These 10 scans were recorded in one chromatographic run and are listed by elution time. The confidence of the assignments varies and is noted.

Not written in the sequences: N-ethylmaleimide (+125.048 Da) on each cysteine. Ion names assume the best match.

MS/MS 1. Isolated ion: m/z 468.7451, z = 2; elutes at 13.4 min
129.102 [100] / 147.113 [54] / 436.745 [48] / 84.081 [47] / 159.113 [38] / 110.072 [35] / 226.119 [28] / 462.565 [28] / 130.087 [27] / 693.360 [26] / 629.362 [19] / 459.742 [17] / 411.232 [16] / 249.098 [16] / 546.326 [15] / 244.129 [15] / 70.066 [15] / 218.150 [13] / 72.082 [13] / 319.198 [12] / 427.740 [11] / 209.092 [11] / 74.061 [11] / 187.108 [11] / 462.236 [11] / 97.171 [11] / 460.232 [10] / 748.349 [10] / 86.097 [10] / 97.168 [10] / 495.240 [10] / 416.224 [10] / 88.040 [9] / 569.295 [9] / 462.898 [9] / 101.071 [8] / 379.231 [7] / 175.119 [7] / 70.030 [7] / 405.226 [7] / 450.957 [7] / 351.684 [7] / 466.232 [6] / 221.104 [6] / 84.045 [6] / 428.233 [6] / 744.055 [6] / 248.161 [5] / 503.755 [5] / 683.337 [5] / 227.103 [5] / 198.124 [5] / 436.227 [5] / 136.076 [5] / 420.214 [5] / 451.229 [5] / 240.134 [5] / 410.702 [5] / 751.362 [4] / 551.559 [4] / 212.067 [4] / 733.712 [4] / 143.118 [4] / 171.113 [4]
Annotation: 129.102 y1-H2O; 147.113 y1; 436.745 p-CH4SO++; 84.081 immonium K-NH3; 226.119 b2-H2O; 130.087 y1-NH3; 693.360 y6; 629.362 y6-CH4SO; 459.742 p-H2O++; 411.232 y7++; 546.326 y5; 244.129 b2; 218.150 y2; 319.198 y3; 74.061 immonium T; 460.232 p-NH3++; 86.097 immonium L/I; 88.040 a1; 379.231 y7-CH4SO++; 227.103 b2-NH3
Rank 1: DKM(+15.99)NLTAK (very likely, 95%)
Theoretical neutral mass: 935.4746 Da
Protein: Probable ubiquitin carboxyl-terminal hydrolase FAF (faf, P55824)
Position in protein: 1053-1060
Observed mass: 935.476 Da
Stretches of unproven order: N4-L5

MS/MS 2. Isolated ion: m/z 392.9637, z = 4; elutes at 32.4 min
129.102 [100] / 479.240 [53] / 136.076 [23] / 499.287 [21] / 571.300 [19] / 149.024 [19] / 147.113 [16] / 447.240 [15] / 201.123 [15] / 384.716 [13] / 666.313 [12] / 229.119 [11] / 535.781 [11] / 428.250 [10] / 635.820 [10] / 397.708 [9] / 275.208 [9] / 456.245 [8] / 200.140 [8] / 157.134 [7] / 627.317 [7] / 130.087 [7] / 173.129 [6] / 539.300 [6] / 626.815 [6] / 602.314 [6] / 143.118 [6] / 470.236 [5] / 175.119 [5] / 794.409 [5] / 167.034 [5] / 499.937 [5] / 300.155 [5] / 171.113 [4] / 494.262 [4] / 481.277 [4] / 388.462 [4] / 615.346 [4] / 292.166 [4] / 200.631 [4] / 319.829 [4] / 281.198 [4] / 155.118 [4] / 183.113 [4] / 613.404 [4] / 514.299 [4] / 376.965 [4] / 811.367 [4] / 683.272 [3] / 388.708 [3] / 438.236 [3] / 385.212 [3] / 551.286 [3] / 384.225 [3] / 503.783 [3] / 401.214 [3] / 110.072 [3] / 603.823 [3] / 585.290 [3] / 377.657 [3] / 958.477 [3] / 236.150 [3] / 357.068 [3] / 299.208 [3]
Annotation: no ion series assigned
Rank 1: unassigned
Observed mass: 1567.826 Da

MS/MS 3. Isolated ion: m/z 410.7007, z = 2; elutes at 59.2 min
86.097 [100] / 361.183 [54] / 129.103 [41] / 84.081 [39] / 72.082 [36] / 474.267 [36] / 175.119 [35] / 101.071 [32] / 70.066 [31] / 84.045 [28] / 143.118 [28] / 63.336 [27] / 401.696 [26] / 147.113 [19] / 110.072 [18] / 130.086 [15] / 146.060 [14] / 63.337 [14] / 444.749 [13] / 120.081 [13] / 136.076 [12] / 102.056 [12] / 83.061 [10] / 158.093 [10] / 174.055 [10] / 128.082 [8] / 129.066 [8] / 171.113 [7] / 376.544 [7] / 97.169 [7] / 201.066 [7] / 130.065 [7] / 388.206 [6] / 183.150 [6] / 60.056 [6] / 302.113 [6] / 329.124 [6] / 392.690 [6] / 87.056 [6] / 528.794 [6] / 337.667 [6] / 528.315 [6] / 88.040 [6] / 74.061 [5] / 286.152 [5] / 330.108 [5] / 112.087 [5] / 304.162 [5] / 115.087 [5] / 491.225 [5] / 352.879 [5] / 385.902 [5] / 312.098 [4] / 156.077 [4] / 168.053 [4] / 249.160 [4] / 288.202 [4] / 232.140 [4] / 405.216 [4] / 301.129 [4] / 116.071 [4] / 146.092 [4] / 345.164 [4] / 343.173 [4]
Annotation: no ion series assigned
Rank 1: unassigned
Observed mass: 819.387 Da

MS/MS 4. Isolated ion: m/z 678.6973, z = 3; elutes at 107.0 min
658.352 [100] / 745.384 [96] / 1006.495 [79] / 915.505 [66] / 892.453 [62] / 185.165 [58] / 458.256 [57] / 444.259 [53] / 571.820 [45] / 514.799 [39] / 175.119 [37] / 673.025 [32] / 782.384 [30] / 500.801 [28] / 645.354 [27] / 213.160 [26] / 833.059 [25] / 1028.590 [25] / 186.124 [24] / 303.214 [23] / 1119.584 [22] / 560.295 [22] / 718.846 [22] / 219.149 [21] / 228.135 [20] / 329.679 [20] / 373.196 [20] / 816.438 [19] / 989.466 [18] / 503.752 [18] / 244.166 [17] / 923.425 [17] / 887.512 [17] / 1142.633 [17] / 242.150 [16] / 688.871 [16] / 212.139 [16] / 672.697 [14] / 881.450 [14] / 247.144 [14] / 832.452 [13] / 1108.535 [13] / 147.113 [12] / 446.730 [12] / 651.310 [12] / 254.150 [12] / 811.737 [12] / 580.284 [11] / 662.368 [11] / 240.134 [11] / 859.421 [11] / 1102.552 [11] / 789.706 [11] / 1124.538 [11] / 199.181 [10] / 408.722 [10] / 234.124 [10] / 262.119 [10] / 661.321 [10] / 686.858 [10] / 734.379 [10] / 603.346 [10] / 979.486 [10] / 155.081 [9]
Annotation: no ion series assigned
Rank 1: unknown
Observed mass: 2033.070 Da

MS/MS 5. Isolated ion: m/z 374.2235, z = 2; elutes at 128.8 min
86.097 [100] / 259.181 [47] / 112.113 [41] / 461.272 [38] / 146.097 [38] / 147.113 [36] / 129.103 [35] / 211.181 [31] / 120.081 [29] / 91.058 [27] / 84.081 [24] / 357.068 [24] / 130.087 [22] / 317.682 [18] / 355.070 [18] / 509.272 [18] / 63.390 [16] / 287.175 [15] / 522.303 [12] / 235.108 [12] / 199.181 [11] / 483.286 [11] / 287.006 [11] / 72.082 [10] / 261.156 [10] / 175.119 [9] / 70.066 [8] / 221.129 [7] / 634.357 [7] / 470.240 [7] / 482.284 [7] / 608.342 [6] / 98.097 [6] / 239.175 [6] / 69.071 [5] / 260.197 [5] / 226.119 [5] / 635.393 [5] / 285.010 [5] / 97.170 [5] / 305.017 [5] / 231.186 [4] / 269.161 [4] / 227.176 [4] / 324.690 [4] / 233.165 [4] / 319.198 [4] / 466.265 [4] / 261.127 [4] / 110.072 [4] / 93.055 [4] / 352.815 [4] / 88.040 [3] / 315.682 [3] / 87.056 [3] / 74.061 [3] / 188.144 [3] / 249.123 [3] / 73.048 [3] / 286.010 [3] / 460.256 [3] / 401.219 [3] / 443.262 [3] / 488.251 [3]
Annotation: 86.097 immonium L/I; 147.113 y1; 129.103 y1-H2O; 84.081 immonium K-NH3; 130.087 y1-NH3; 72.082 immonium V; 470.240 b5-H2O; 260.197 y2; 324.690 y6++; 315.682 y6-H2O++; 460.256 a5; 401.219 b4; 488.251 b5
Rank 1: VMLGSLK (long shot, 35%)
Observed mass: 746.432 Da

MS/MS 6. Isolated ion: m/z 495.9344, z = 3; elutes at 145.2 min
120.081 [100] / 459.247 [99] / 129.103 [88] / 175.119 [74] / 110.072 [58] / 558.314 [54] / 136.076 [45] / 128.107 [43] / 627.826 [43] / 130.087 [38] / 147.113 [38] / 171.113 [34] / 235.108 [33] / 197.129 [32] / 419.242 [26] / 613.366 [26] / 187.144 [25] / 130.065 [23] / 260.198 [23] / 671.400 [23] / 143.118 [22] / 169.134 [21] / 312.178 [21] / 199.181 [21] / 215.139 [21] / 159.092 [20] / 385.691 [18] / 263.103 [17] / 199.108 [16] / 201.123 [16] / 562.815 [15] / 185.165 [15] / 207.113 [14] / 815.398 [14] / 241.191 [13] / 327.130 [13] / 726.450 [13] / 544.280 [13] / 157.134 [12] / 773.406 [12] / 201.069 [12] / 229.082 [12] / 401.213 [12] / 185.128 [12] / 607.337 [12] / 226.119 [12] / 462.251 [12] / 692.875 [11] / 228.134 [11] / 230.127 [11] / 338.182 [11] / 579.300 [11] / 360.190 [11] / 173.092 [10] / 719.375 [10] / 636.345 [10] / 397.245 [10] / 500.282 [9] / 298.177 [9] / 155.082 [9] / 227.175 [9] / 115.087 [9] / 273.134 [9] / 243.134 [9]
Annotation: no ion series assigned
Rank 1: unknown
Observed mass: 1484.781 Da

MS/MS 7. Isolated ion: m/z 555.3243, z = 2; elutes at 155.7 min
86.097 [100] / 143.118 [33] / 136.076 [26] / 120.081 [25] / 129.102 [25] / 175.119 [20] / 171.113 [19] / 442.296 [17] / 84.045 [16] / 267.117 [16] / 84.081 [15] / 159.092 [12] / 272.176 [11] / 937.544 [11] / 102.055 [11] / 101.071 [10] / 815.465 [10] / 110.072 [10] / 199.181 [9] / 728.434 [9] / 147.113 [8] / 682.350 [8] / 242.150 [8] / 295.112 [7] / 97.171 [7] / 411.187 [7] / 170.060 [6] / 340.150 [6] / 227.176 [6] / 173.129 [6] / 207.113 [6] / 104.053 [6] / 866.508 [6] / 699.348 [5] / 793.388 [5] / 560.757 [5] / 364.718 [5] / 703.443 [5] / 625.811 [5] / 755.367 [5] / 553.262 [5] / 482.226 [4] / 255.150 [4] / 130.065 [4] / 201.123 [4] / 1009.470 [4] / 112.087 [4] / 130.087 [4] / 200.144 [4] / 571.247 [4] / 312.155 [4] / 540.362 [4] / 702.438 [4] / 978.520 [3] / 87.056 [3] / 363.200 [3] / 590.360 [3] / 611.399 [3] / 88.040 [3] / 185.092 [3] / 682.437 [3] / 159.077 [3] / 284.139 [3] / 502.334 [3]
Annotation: 86.097 immonium L/I; 175.119 y1; 442.296 y8++; 84.045 a1; 101.071 immonium Q; 411.187 b4; 340.150 b3; 553.262 b6; 482.226 b5; 112.087 immonium R-NH3; 312.155 a3; 540.362 y4-NH3; 611.399 y5-NH3; 88.040 immonium D; 682.437 y6-NH3
Rank 1: (-17.03)-QDLAAAILRR (likely, 75%)
Observed mass: 1108.634 Da

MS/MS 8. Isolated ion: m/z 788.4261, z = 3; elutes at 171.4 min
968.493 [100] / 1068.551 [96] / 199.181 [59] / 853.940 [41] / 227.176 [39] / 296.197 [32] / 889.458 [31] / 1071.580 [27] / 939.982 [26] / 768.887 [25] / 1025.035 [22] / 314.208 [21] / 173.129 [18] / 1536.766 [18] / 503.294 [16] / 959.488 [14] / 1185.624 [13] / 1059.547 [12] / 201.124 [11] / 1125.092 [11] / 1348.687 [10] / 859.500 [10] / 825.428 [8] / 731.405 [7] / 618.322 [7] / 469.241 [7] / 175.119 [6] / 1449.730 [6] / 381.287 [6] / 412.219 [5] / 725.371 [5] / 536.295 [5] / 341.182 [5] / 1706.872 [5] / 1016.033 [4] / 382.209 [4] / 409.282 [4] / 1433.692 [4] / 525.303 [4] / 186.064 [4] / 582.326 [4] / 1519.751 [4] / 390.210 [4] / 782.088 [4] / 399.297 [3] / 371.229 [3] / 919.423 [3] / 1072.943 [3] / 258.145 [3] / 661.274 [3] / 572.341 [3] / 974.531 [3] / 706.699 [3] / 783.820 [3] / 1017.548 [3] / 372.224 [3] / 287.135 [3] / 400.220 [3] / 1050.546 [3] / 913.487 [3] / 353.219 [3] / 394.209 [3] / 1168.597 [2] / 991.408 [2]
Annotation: no ion series assigned
Rank 1: unassigned
Observed mass: 2362.256 Da

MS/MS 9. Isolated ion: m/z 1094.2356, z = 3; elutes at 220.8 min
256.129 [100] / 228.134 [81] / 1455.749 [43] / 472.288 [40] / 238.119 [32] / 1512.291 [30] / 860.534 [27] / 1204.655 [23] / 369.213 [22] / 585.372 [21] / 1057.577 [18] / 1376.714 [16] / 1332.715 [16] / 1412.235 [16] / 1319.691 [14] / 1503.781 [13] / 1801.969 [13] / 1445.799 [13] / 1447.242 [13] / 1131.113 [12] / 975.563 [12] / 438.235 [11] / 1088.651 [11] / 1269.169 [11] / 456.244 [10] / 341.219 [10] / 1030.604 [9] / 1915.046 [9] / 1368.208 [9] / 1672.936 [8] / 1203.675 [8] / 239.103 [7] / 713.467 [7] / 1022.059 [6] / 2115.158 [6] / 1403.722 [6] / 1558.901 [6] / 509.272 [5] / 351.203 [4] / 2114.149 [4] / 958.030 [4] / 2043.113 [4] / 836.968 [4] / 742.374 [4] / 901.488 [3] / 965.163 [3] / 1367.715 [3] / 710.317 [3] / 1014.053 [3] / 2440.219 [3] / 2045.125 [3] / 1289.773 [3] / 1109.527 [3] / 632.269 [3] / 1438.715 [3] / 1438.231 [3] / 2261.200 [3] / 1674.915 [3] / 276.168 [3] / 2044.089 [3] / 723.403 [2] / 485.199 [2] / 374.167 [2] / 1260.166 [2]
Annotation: no ion series assigned
Rank 1: not identified
Observed mass: 3279.685 Da

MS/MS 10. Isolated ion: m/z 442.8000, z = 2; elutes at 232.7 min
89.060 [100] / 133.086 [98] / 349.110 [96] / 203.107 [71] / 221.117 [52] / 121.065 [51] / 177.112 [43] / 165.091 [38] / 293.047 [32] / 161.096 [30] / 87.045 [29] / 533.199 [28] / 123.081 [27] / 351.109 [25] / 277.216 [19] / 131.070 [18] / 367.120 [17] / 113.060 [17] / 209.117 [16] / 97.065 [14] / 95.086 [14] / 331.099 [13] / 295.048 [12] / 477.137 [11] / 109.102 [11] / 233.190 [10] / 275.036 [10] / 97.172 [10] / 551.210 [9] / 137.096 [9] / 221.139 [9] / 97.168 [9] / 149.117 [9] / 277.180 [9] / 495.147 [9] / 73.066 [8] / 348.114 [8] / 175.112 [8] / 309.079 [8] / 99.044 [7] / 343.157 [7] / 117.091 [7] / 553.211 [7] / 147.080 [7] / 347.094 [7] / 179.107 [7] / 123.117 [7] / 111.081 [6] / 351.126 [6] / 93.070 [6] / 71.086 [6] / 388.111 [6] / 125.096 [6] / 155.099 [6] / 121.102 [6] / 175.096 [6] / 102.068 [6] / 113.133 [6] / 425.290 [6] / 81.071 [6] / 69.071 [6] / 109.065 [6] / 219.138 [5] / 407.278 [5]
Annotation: no ion series assigned
Rank 1: no peptide assigned
Observed mass: 883.585 Da

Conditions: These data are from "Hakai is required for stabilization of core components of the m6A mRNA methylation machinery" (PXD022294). Taxonomy: Drosophila melanogaster. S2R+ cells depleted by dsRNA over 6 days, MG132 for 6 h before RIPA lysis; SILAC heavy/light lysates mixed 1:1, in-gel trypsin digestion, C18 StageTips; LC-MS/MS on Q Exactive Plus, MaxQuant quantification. Conditions of this sample: strain: S2R+; material: cells; genotype: control knockdown (lacZ dsRNA). Enzymatic digestion was performed using trypsin. Instrument used: Q Exactive Plus. Fragmentation used: HCD.